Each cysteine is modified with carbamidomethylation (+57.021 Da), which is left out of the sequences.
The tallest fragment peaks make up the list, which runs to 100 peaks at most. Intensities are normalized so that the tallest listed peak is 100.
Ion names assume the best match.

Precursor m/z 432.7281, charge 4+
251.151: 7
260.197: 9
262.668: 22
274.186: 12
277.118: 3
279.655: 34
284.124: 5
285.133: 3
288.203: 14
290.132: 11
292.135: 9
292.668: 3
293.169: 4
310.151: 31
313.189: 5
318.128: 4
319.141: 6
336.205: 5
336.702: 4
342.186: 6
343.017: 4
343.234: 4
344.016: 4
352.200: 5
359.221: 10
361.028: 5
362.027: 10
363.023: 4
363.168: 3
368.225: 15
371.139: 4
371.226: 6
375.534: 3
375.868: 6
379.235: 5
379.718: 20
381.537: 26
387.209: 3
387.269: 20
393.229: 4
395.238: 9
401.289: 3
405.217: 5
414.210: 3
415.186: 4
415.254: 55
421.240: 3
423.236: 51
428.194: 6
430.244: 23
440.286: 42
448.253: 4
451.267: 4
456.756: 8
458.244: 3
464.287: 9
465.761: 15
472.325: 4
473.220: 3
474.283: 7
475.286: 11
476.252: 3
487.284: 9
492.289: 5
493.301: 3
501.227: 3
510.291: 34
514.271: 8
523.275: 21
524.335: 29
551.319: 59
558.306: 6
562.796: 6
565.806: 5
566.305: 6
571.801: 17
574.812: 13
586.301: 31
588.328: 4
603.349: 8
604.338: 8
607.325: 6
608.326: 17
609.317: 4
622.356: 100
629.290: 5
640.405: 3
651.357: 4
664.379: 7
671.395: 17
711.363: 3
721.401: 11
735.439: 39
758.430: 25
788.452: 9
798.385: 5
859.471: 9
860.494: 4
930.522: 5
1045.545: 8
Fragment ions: y2 274.186, y3 387.269, y4 524.335, y4 2+ 262.668, y5 671.395, y5 2+ 336.205, y6 758.430, y6 2+ 379.718, y7 859.471, y7 2+ 430.244, y8 930.522, y8 2+ 465.761, y9 1045.545, y9 2+ 523.275, y10 2+ 571.801, y10 3+ 381.537, b3 310.151, b4 423.236, b5 586.301, b6 2+ 342.186, b7 798.385, y7-H2O 2+ 421.240, y8-H2O 2+ 456.756, y9-H2O 2+ 514.271, y10-H2O 2+ 562.796, b3-H2O 292.135, b4-H2O 405.217, a4 395.238, a5 558.306, internal PDA 284.124, internal THL 352.200
Peptide matches:
#1 ATHLYPDATSFHLVR (99%)
Calculated monoisotopic mass: 1726.8791 Da; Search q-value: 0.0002; Source protein: Histidinol-phosphate aminotransferase (hisC, Q1D556); Protein's organism: Myxococcus xanthus; Peptide ends: one end was not made by the enzyme

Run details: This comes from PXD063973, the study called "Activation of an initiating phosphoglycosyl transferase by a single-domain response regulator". The material is from Myxococcus xanthus DK 1622. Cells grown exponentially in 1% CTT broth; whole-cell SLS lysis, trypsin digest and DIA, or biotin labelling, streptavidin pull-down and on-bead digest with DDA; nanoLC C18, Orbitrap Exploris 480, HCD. Experimental condition: strain: DK1622 background; material: cells. The enzyme used for digestion was trypsin. Setup: Orbitrap Exploris 480, HCD.